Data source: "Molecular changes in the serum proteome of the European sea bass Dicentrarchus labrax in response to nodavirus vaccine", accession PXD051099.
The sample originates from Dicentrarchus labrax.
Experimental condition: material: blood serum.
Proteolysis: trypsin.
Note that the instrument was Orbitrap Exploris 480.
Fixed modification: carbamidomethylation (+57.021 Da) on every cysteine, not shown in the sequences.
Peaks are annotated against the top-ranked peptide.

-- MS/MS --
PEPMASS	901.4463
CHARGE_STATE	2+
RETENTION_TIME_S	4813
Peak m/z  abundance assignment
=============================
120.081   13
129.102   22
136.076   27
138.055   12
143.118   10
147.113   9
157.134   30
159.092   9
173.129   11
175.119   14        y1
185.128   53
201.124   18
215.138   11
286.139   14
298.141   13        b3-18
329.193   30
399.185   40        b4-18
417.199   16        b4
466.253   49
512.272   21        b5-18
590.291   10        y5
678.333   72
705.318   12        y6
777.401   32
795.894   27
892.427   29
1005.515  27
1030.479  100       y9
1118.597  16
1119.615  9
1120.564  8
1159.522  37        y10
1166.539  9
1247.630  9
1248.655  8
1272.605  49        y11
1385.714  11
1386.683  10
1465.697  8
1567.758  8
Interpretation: DSLTILEPIDDTQEGR (90%)
Modifications: none
Calculated mass: 1800.8741 Da
Precursor mass error: +2.2 ppm
Protein: C3/C5 convertase (LOC127363596, A0A8C4EH92)
Residues: 248-263
Protein's organism: Dicentrarchus labrax
Measured neutral mass: 1800.878 Da
Probably mixed in: IALSADNSEMTTSMEILDVPDHPGR, charge 3, m/z 900.43; its peaks: 185.13 b2 | 329.19 y3 | 466.25 y4 | 678.33 y6 | 777.40 y7 | 892.43 y8 | 1005.52 y9 | 1118.60 y10